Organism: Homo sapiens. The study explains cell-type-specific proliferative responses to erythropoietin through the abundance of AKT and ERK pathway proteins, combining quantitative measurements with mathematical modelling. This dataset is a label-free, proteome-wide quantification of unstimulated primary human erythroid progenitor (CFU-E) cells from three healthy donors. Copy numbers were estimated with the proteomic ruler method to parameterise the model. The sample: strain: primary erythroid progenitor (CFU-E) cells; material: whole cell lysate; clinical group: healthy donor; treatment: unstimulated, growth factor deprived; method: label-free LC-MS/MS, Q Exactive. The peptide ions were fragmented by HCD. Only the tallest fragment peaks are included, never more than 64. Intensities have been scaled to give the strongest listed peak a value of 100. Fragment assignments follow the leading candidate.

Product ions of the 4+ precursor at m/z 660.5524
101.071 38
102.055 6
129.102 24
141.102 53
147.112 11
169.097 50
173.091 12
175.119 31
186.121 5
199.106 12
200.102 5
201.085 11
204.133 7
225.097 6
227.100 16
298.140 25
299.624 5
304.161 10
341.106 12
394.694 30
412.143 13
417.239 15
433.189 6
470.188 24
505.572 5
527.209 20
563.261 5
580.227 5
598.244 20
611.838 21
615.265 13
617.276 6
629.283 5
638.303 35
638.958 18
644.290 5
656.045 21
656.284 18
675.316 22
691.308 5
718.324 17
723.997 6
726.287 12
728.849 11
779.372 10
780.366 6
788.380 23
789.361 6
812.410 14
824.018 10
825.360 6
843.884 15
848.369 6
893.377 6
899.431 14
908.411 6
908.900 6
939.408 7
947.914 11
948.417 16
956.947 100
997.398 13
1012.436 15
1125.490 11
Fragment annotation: y1+ +K (147.112); y2+ +G (204.133); y7+ (788.380); y7++ (394.694); y13++ (728.849); y14++ +T (779.372); y15++ +E (843.884); y16++ +E (908.411); y17++ +P (956.947); y17+++ (638.303); b2+ +PA (169.097); b3+ +E (298.140); b5+ +GD (470.188); b6+ +G (527.209); b7+ +A (598.244); b14++ (718.324); y1-H2O+ (129.102); y2-H2O+ (186.121); y8-NH3+ (899.431); y17-NH3++ (948.417); b7-H2O+ (580.227); a2+ (141.102); precursor-NH3++++ (656.045); internal-AE-CO (173.091); internal-TP (199.106); internal-AQ (200.102); internal-AE (201.085); internal-PE (227.100); imm Q (101.071); imm E (102.055)
Peptide call: PAEGDGAQPEETPRDGDKPEETQGK via the M+1 peak
Confidence in the match: 0.90
Modified residues: none
Molecular formula: C107H168N32O46
Intensity explained: 64%
Bonds covered: 14 of 24
Source protein: Neutral alpha-glucosidase AB (GANAB, Q14697)
Position in protein: 193-217
Organism: Homo sapiens